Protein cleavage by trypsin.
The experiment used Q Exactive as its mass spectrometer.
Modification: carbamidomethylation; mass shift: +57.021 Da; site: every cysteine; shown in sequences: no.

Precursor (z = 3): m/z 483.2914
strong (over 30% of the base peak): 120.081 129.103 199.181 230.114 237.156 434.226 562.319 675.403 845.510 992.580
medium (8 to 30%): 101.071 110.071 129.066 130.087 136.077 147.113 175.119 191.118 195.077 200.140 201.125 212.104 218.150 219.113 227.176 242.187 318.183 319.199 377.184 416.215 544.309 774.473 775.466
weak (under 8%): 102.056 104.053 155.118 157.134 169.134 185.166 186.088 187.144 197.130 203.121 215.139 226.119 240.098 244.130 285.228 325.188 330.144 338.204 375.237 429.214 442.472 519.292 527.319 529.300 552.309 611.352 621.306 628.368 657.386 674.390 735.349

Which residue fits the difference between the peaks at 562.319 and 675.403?
A difference of 113.084 is observed; it matches leucine or isoleucine (L/I), residue mass 113.084.

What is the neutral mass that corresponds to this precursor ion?
1446.852 Da = 3 × (m/z − 1.00728).

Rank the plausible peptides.
LLTQFAVIKDTAK (prob. 0.99)

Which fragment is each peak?
199.181 [a2+], 129.103 [y1-H2O+], 230.114 [int TQ], 120.081 [immonium F], 675.403 [y6+], 992.580 [y9+], 845.510 [y8+], 562.319 [y5+], 434.226 [y4+], 147.113 [y1+], 130.087 [y1-NH3+], 319.199 [y3+], 201.125 [y2-NH3+], 219.113 [int FA], 101.071 [immonium Q], 774.473 [y7+], 318.183 [int FAV], 227.176 [b2+], 212.104 [int TQ-H2O], 242.187 [int IK], 191.118 [int FA-CO], 218.150 [y2+], 544.309 [y5-H2O+], 416.215 [y4-H2O+], 377.184 [int TQF], 200.140 [y2-H2O+], 187.144 [int LT-CO], 244.130 [int KD], 552.309 [y10-NH3++], 674.390 [b6+], 197.130 [int LT-H2O], 611.352 [y11++], 657.386 [y6-H2O+], 215.139 [int LT], 338.204 [y6++]

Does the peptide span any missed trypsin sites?
The number of missed sites is 1: after K9.